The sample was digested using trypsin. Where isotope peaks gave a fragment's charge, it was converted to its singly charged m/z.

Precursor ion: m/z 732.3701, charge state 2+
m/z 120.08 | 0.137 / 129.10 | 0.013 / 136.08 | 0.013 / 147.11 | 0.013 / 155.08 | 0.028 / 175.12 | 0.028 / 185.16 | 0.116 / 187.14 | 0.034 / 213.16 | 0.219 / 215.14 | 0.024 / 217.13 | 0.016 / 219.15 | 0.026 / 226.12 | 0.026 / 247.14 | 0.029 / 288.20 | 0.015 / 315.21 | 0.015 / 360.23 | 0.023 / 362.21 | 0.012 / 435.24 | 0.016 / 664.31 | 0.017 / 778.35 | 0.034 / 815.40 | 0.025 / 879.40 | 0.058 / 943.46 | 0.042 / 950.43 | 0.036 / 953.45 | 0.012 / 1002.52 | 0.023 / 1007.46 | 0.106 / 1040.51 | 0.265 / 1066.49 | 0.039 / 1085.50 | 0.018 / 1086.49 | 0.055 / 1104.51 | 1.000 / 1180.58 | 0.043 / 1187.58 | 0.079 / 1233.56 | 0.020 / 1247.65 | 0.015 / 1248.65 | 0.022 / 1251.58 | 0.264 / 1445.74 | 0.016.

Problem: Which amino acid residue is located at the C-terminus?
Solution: The residue is arginine (R).

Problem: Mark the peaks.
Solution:
- 120.08: imm F
- 155.08: internal PG
- 175.12: y1
- 185.16: a2
- 213.16: b2
- 226.12: internal PGA
- 288.20: y2
- 360.23: b3
- 435.24: y3
- 664.31: y5
- 778.35: y6
- 815.40: y7-CH4SO
- 879.40: y7
- 943.46: y9-CH4SO
- 950.43: y8
- 1007.46: y9
- 1040.51: y10-CH4SO
- 1086.49: y10-H2O
- 1104.51: y10
- 1187.58: y11-CH4SO
- 1233.56: y11-H2O
- 1251.58: y11

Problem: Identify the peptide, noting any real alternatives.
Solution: VLFPGATNNDM[+15.9949]LR
P(correct): 0.99

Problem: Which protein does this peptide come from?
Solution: Serine/threonine-protein kinase PRP4 homolog (LOC104221271, A0A1U7W7H2, Nicotiana sylvestris), residues 894 to 906 (shared; other genes: 2).

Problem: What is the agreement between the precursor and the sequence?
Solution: Against the calculated m/z of 732.3692, the error is +1.2 ppm.

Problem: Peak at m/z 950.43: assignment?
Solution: What appears at m/z 950.43 is y8, namely the last 8 residues (ATNNDMLR), charge 1+.